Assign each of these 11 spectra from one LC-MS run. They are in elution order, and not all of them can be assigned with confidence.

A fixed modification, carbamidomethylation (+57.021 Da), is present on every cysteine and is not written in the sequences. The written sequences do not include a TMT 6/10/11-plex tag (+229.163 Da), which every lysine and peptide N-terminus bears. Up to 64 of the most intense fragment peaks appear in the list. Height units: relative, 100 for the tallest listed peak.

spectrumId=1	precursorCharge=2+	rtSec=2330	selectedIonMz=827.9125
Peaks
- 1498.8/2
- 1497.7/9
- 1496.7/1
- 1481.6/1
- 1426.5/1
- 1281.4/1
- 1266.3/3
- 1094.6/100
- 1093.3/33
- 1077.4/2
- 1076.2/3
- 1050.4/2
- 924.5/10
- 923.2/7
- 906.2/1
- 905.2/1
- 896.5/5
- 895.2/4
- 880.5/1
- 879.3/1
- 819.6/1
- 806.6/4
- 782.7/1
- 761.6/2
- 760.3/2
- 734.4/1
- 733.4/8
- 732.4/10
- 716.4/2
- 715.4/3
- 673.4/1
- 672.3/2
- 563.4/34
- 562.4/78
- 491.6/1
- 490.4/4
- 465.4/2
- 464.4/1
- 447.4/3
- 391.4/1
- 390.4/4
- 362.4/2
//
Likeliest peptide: CGDPTYPPYVTR
Confidence: 50%
Annotated peaks:
  390.4 b1
  391.4 b1 isotope
  447.4 b2
  562.4 b3
  563.4 b3 isotope
  715.4 y6-NH3
  732.4 y6
  760.3 b5
  923.2 b6
  1093.3 y9

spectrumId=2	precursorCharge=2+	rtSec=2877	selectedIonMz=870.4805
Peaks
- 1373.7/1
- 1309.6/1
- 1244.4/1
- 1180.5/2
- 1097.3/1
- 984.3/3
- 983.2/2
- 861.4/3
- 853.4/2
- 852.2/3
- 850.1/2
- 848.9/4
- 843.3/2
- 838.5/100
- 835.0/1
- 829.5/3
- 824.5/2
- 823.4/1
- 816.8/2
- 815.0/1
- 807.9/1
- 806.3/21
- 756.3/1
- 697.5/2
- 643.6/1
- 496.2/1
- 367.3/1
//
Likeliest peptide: HEM(ox)LPASLIQAQR isolated at M+1
Confidence: 70%
Annotated peaks: -

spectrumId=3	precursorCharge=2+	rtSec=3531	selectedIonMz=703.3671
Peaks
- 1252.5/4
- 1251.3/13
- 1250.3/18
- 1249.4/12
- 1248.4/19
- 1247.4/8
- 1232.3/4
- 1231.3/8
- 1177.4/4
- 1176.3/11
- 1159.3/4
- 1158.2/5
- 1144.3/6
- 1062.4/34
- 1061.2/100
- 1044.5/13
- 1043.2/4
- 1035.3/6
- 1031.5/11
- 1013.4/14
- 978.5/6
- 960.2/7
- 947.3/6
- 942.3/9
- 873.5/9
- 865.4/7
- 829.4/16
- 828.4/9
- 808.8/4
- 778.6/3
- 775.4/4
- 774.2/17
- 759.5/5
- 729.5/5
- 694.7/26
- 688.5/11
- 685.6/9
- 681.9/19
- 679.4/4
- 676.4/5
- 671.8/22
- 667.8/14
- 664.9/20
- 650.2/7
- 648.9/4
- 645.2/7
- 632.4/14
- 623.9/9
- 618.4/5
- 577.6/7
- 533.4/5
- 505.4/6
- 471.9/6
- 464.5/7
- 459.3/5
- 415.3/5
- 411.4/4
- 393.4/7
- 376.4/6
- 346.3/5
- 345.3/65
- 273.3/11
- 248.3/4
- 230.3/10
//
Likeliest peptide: N(deam)NWEVSALSR
Confidence: 95%
Annotated peaks:
  345.3 b1
  459.3 b2
  533.4 y5
  632.4 y6
  645.2 b3
  774.2 b4
  775.4 b4 isotope
  873.5 b5
  942.3 b6-H2O
  947.3 y8
  1013.4 b7-H2O
  1031.5 b7
  1044.5 y9-NH3
  1061.2 y9
  1062.4 y9 isotope

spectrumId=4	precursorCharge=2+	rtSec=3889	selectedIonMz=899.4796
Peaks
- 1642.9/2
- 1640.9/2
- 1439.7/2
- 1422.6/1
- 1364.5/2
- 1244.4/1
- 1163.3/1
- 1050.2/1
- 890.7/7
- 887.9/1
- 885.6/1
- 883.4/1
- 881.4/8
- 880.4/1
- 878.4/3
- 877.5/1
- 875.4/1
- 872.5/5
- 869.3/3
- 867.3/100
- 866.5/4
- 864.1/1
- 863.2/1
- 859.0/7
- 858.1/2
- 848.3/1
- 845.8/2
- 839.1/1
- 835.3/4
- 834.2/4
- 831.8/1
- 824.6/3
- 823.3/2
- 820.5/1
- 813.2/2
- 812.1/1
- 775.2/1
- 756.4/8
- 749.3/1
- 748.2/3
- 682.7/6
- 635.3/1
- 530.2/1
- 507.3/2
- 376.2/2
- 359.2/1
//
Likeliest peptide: EMGQ(deam)M(ox)QVLQMK
Confidence: 30%
Other contenders: EMGQM(ox)QVLQMK isolated at M+1 (20%); EM(ox)GQMQVLQMK isolated at M+1 (5%)
Annotated peaks (best match):
  376.2 y1
  507.3 y2
  823.3 b5

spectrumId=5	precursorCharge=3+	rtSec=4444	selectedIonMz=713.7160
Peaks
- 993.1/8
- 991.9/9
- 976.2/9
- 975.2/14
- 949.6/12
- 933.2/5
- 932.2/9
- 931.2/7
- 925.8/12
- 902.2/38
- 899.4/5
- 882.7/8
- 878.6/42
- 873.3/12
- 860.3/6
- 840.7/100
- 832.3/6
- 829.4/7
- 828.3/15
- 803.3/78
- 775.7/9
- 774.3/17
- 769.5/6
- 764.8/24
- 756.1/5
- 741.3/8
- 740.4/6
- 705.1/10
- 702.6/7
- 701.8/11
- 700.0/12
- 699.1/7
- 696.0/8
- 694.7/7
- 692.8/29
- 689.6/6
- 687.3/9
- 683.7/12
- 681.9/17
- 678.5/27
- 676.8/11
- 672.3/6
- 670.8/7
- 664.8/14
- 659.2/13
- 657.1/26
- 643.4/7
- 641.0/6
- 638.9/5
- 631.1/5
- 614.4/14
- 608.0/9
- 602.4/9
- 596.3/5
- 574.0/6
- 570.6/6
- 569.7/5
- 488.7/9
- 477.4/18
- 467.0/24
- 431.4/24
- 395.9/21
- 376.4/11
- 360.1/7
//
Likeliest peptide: LASTPEFYQVCHTK
Confidence: 99%
Annotated peaks:
  376.4 y1
  477.4 y2
  569.7 b8++
  596.3 y3-H2O
  602.4 b4
  614.4 y3
  769.5 y10++
  774.3 y4
  828.3 b6
  829.4 b6 isotope
  873.3 y5
  882.7 b13++

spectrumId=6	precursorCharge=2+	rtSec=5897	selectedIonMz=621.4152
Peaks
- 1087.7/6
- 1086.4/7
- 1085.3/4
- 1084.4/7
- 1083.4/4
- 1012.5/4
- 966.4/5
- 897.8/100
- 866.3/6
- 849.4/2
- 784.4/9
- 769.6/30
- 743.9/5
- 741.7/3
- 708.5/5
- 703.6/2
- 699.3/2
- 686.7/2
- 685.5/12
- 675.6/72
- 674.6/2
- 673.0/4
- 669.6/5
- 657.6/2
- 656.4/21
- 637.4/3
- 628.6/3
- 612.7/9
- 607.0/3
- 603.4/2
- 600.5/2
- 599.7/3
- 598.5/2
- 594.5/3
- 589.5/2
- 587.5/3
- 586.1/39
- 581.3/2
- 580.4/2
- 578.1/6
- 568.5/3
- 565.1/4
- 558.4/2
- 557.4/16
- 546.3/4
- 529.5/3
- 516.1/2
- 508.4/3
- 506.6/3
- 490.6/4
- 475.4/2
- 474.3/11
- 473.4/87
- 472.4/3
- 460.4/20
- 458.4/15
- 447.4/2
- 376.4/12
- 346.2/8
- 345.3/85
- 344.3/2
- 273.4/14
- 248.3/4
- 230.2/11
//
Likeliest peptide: N(deam)LVVIPK
Confidence: 99%
Annotated peaks:
  345.3 b1
  376.4 y1
  458.4 b2
  473.4 y2
  474.3 y2 isotope
  529.5 a3
  557.4 b3
  558.4 b3 isotope
  568.5 y3-H2O
  586.1 y3
  612.7 p-H2O++
  656.4 b4
  685.5 y4
  769.6 b5
  784.4 y5
  897.8 y6

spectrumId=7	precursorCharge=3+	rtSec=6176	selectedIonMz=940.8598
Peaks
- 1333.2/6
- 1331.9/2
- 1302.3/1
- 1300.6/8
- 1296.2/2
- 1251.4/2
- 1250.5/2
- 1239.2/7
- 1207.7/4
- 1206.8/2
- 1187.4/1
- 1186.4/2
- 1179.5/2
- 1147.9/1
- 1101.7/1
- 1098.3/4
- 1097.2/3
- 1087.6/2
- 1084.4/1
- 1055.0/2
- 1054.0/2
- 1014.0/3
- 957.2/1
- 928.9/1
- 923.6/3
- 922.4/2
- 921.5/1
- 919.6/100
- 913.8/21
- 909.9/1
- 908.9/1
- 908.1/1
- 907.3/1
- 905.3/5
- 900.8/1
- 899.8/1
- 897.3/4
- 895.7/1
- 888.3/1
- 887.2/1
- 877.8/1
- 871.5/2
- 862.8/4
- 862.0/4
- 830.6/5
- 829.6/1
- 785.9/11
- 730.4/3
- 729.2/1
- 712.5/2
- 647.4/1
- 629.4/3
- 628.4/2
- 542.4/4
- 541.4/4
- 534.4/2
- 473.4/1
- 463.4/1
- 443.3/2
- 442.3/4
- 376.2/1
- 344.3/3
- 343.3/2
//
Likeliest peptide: NPNVN(deam)LTDKDGNTALM(ox)IASK
Confidence: 30%
Other contenders: NPNVNLTDKDGNTALM(ox)IASK isolated at M+1 (30%); NPN(deam)VNLTDKDGNTALM(ox)IASK (20%)
Deamidation and a 13C precursor both add about 1 Da.
Annotated peaks (best match):
  344.3 b1
  629.4 y4-H2O
  785.9 b10++
  862.0 y12++
  913.8 b13-NH3++
  919.6 y13++
  1014.0 b15++
  1239.2 y19++

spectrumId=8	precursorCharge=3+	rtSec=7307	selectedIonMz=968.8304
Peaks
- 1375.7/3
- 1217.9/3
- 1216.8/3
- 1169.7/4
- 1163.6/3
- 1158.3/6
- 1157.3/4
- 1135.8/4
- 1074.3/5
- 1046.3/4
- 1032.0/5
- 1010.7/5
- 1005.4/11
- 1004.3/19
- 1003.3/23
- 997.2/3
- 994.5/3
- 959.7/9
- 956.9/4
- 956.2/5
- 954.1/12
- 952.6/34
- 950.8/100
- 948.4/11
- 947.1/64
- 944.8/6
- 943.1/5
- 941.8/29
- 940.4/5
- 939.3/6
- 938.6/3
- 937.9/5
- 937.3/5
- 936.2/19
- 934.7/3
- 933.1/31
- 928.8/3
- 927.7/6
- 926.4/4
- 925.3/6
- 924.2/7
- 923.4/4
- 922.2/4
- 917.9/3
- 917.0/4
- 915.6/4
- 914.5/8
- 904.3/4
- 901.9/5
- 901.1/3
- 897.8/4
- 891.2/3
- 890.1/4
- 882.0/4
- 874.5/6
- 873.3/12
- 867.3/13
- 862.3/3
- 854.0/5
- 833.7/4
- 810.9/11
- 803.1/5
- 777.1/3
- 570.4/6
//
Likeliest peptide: GFTGLQGLPGPPGPSGDQGASGPAGPSGPR isolated at M+2
Confidence: 65%
Annotated peaks:
  873.3 y20++ or b7-NH3
  901.9 y21++
  941.8 y22-H2O++ or y22-NH3++
  947.1 b18++
  950.8 y22++

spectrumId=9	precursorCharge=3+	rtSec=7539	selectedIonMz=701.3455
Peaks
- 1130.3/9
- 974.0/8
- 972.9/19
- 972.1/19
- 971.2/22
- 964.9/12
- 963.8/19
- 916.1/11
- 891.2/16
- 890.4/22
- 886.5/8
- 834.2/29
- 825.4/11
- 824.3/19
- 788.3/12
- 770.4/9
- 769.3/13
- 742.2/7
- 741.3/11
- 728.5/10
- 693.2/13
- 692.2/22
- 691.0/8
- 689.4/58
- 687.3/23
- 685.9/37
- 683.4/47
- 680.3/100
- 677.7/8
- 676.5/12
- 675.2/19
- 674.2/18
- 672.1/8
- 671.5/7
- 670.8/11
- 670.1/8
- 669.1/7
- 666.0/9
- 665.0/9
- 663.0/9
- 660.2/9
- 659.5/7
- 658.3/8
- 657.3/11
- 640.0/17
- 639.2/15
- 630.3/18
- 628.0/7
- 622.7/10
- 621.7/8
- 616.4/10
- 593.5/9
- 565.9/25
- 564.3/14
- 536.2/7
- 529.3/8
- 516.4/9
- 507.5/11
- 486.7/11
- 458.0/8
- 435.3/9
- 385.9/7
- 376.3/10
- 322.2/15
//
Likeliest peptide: GEISATQDVM(ox)MEEIFR isolated at M+1
Confidence: 98%
Annotated peaks:
  322.2 y2
  435.3 y3
  516.4 b8++
  529.3 b3
  536.2 y8++
  564.3 y4
  565.9 b9++
  593.5 y9++
  616.4 b4
  630.3 b10-H2O++
  639.2 b10++
  657.3 y10++
  687.3 b5
  769.3 b12++
  824.3 y6
  825.4 y6 isotope
  890.4 b14++
  963.8 b15++

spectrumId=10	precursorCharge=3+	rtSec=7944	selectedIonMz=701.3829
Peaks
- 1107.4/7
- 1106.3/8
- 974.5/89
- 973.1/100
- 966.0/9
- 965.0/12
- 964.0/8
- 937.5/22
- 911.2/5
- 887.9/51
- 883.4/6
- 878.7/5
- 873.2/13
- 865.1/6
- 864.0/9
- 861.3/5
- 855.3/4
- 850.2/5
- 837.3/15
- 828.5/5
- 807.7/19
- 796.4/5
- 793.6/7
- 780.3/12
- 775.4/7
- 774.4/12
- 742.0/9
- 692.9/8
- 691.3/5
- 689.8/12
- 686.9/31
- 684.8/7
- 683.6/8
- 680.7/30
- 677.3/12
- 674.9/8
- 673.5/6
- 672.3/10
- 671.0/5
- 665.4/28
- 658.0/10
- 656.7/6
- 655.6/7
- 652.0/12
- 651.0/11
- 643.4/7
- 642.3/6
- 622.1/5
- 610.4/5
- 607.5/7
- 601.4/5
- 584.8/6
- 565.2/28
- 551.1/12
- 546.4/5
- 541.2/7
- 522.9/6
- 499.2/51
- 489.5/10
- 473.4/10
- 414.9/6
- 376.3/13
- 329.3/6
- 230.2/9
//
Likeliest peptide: VTNGAFTGEISPGMIK, carrying a sodium ion in place of a proton (+21.982 Da) at an undetermined site
Confidence: 90%
Annotated peaks:
  329.3 b1
  376.3 y1
  489.5 b8++ or y2
  565.2 b9++
  601.4 b4
  642.3 y10++
  672.3 b5
  673.5 b5 isotope
  677.3 y4
  742.0 b13++
  774.4 y5
  775.4 y5 isotope
  780.3 y13++
  807.7 b14++
  837.3 y14++
  861.3 y6
  864.0 b15++
  887.9 y15++
  974.5 y7

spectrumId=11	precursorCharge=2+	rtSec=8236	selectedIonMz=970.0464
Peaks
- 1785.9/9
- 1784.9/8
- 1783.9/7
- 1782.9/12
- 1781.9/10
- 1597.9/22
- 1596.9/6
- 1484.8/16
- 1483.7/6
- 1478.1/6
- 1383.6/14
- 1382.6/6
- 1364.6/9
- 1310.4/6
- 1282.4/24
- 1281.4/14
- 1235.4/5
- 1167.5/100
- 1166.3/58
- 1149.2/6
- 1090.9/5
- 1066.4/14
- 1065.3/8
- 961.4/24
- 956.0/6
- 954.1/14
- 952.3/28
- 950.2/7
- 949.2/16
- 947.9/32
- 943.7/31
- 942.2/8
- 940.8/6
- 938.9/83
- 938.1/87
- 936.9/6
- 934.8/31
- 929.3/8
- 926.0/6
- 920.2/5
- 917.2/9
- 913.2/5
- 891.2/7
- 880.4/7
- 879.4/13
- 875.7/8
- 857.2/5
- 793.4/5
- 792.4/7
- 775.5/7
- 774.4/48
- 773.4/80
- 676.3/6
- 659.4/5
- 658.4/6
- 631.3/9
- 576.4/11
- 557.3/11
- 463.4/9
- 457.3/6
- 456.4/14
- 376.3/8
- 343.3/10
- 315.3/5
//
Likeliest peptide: ILTTN(deam)TWSSELSK
Confidence: 98%
Annotated peaks:
  315.3 a1
  343.3 b1
  376.3 y1
  456.4 b2
  457.3 b2 isotope
  463.4 y2
  557.3 b3
  576.4 y3
  658.4 b4
  773.4 b5
  774.4 b5 isotope
  792.4 y5
  879.4 y6
  880.4 y6 isotope
  1065.3 y7
  1166.3 y8
  1281.4 y9
  1364.6 y10-H2O
  1382.6 y10
  1483.7 y11
  1596.9 y12

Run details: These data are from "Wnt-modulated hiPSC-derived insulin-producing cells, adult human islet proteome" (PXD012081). The sample comes from Homo sapiens. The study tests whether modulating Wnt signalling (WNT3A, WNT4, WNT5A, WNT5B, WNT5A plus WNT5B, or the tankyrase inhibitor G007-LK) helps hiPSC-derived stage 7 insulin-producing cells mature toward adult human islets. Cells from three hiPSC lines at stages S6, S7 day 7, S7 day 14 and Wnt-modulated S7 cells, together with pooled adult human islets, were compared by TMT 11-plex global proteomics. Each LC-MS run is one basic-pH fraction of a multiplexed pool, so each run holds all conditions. Sample details: run type: fraction series; material: hiPSC-derived pancreatic endocrine cells and adult pancreatic islets (mixed in TMT pool); extract: basic pH reversed-phase peptide fraction. Proteolysis: trypsin. Instrument used: Orbitrap Fusion. Fragmentation used: CID. MS2 resolution: low (0.5 m/z tolerance).